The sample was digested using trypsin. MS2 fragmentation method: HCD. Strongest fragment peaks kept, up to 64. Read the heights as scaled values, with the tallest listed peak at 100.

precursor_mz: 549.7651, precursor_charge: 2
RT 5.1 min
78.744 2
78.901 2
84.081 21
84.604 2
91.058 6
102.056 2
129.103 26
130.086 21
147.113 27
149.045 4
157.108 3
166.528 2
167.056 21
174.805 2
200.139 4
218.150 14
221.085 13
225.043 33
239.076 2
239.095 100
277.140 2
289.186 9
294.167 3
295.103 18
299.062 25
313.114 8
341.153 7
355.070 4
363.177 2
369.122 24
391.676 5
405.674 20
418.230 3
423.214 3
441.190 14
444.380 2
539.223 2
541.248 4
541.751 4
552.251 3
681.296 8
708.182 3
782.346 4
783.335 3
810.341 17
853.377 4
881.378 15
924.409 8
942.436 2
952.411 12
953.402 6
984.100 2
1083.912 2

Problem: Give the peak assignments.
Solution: 147.113 y1, 129.103 y1-H2O, 130.086 y1-NH3, 84.081 immonium K-NH3, 405.674 b6^2, 810.341 b6, 881.378 b7, 218.150 y2, 441.190 b7^2, 952.411 b8, 289.186 y3, 681.296 b5, 924.409 y8-H2O, 341.153 b5^2, 541.751 precursor-NH3^2 M+1, 200.139 y2-H2O, 853.377 a7, 782.346 a6, 541.248 precursor-NH3^2, 418.230 y4, 552.251 b4, 423.214 b3, 294.167 b2, 277.140 b2-NH3, 102.056 immonium E

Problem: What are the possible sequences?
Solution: RHEEEEAAK
Estimated probability: 0.99

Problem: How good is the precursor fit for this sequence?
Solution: Error +5.0 ppm vs. calculated m/z 549.7624.

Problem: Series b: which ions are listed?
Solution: b2, b3, b4, b5, b6, b7 and b8.

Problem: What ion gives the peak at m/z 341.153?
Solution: For m/z 341.153, the assignment is b5^2: the first 5 residues (RHEEE), charge 2+.